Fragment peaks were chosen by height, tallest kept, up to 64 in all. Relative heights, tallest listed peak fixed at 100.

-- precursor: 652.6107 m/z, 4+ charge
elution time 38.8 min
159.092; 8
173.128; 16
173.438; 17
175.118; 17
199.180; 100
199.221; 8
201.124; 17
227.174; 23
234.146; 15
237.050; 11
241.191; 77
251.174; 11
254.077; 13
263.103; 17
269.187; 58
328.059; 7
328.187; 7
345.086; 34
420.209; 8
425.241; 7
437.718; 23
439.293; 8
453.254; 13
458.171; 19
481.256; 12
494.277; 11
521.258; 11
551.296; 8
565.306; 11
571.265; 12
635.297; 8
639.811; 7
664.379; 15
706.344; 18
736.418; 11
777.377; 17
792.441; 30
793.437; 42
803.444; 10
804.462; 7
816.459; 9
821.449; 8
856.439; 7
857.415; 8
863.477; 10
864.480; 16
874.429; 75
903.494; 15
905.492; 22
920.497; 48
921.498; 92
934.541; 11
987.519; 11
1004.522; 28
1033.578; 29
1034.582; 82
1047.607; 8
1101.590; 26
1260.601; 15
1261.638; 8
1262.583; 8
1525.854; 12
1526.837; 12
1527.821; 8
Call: LLFDIPVFHPLVDPTSGELDVKR
Confidence: 90%
Next best: none
Modified residues: none | Molecular formula: C122H191N29O34 | Explained intensity: 25% | Backbone bonds with an ion: 7 of 22 | Protein: AKT-interacting protein (Aktip, Q64362) | Protein positions: 140-162 | Species: Mus musculus | Residues whose order the peaks leave open: F3-V7, F8-D13, G17-K22
Peak labels:
- a2, 199.180
- b14-18(2+), 793.437
- y9, 1004.522
- y10, 1101.590
- b2, 227.174
- y16(2+), 905.492
- y1, 175.118
- y8, 903.494
- int. PVFH, 481.256
- y9-17, 987.519
- y7, 816.459
- y10(2+), 551.296
- int. LVD, 328.187
- int. DIPV, 425.241

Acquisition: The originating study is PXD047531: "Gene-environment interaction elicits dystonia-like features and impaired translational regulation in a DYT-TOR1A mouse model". Source species: Mus musculus. Conditions of this sample: material: cerebral cortex; treatment: naive (no nerve injury); fraction: 5. Digestion: trypsin. Fragmentation: HCD; instrument: Orbitrap Fusion.